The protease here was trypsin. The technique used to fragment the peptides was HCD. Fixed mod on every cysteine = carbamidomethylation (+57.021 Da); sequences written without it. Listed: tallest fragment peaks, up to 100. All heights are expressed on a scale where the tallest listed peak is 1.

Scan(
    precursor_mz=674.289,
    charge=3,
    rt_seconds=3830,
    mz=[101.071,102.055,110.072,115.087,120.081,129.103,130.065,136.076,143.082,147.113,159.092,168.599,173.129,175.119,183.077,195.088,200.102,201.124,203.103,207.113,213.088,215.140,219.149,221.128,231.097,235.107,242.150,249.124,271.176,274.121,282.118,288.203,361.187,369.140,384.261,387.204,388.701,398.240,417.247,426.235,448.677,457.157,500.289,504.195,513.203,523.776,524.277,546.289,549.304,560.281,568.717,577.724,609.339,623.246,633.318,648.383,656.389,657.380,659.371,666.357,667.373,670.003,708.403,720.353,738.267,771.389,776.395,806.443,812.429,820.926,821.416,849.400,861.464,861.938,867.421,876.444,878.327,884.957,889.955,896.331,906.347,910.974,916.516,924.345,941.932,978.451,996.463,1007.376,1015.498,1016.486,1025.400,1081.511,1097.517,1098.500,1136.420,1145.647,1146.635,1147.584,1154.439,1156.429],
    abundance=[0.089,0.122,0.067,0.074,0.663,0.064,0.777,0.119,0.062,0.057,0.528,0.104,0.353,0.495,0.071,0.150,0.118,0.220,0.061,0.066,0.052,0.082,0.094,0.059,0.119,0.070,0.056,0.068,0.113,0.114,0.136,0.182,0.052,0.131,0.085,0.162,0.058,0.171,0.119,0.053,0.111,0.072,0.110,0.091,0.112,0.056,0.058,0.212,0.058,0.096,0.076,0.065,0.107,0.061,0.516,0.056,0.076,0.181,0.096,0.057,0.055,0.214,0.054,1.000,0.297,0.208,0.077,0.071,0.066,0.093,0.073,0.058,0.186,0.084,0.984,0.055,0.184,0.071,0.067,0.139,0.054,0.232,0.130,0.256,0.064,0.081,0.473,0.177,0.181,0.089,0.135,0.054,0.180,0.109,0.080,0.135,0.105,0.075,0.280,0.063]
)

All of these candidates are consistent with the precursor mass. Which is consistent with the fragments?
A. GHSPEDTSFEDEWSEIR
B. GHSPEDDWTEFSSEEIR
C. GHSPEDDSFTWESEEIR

The answer is GHSPEDDWTEFSSEEIR, option B. Matched b and y ions: 6 for A, 18 for B and 9 for C.

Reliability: 99%
Fragment annotation:
immonium E: 102.055
immonium H: 110.072
immonium F: 120.081
immonium W: 159.092
y(1): 175.119
b(2): 195.088
int. TE-CO: 203.103
int. FS-CO: 207.113
int. TE-H2O: 213.088
int. TE: 231.097
int. FS: 235.107
y(2)-NH3: 271.176
b(3): 282.118
y(2): 288.203
y(3): 417.247
int. PEDD: 457.157
b(9)-H2O^2: 504.195
b(9)^2: 513.203
y(4): 546.289
b(10)-H2O^2: 568.717
b(10)^2: 577.724
b(6): 623.246
y(5): 633.318
y(6): 720.353
b(7): 738.267
y(7): 867.421
b(8)-H2O: 906.347
b(8): 924.345
y(8)-H2O: 978.451
y(8): 996.463
b(9): 1025.400
y(9): 1097.517
b(10)-H2O: 1136.420
b(10): 1154.439